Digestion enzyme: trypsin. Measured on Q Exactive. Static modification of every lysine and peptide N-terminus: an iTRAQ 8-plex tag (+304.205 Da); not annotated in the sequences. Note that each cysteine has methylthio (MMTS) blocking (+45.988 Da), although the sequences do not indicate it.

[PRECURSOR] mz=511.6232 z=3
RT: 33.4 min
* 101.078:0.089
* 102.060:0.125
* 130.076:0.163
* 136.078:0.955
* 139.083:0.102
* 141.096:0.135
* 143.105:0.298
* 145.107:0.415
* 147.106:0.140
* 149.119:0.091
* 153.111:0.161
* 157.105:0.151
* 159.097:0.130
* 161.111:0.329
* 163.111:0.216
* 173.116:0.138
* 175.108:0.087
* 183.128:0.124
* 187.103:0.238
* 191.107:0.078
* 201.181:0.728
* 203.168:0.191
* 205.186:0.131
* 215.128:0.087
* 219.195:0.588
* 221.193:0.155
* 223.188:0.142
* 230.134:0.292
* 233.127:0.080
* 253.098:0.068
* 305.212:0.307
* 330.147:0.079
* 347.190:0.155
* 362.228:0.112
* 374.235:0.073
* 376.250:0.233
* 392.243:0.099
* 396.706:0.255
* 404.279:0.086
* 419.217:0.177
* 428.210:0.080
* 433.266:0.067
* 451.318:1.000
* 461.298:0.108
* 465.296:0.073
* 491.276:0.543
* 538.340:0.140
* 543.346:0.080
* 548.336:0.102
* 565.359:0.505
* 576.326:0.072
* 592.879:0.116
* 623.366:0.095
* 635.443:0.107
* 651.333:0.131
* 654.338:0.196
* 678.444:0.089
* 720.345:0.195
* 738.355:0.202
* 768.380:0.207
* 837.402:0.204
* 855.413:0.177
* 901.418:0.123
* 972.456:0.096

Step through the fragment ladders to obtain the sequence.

The neutral mass is 1531.848 Da for the 3+ precursor at m/z 511.6232.

y ions in order from the C-terminus, measured from water plus a proton (19.018):
y1 451.318: +432.300 = K(+304.21)
y2 565.359: +114.041 = N
y3 678.444: +113.085 = L/I
Whole peptide (MH+) minus the last y ion: 854.41 = unidentified residues

In the b series, reading runs from the N-terminus and begins at a proton (1.007):
b1 376.250: +375.243 = A with the terminal +304.21
b2 491.276: +115.026 = D
b3 654.338: +163.062 = Y
b4 768.380: +114.042 = N
b5 855.413: +87.033 = S
From the final b ion to the whole peptide (MH+ minus water): 659.43 = unidentified residues

Answer: the peptide is ADYNSINK, with calculated mass 1531.846 Da. These steps cannot tell L from I.

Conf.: 99%
Assigned peaks: 451.32 [y1], 565.36 [y2], 678.44 [y3], 376.25 [b1], 491.28 [b2], 654.34 [b3], 768.38 [b4], 855.41 [b5], 548.34 [y2-NH3], 374.24 [y4-H2O(2+)], 837.40 [b5-H2O], 305.21 [intact tag]